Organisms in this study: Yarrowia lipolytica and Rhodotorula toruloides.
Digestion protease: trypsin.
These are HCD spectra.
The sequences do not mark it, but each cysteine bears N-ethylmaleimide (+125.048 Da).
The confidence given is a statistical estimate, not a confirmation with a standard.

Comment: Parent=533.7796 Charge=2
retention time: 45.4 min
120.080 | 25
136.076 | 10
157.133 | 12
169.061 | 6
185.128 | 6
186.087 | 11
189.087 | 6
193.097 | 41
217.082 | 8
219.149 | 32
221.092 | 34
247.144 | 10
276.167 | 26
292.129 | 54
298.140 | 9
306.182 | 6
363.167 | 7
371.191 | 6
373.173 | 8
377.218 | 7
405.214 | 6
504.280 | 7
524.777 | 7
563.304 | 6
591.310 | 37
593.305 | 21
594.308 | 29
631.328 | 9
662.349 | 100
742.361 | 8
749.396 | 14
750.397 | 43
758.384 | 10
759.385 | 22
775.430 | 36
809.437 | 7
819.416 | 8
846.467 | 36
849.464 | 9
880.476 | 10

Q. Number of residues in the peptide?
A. Its length is 10 residues.

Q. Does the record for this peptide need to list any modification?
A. Modifications to report: none.

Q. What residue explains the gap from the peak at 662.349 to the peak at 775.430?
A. The step is 113.081; leucine or isoleucine (L/I) has residue mass 113.084 and matches it.

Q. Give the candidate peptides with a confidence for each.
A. GYAIASIDTR (0.99)

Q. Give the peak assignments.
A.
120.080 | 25 ?
136.076 | 10 imm. Y
157.133 | 12 AI-CO internal
169.061 | 6 ?
185.128 | 6 AI internal
186.087 | 11 ?
189.087 | 6 DT-CO internal
193.097 | 41 a2
217.082 | 8 DT internal
219.149 | 32 ?
221.092 | 34 b2
247.144 | 10 ?
276.167 | 26 y2
292.129 | 54 b3
298.140 | 9 ?
306.182 | 6 ?
363.167 | 7 ?
371.191 | 6 ?
373.173 | 8 ?
377.218 | 7 a4
405.214 | 6 b4
504.280 | 7 y4
524.777 | 7 p-H2O++
563.304 | 6 ?
591.310 | 37 y5
593.305 | 21 ?
594.308 | 29 ?
631.328 | 9 ?
662.349 | 100 y6
742.361 | 8 ?
749.396 | 14 ?
750.397 | 43 ?
758.384 | 10 ?
759.385 | 22 ?
775.430 | 36 y7
809.437 | 7 ?
819.416 | 8 ?
846.467 | 36 y8
849.464 | 9 ?
880.476 | 10 ?

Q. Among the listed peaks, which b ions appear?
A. b2, b3 and b4.

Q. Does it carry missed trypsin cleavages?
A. Zero missed sites.

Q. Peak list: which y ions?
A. y2, y4, y5, y6, y7 and y8.

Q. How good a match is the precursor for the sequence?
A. m/z (calc) = 533.7800; error = -0.8 ppm.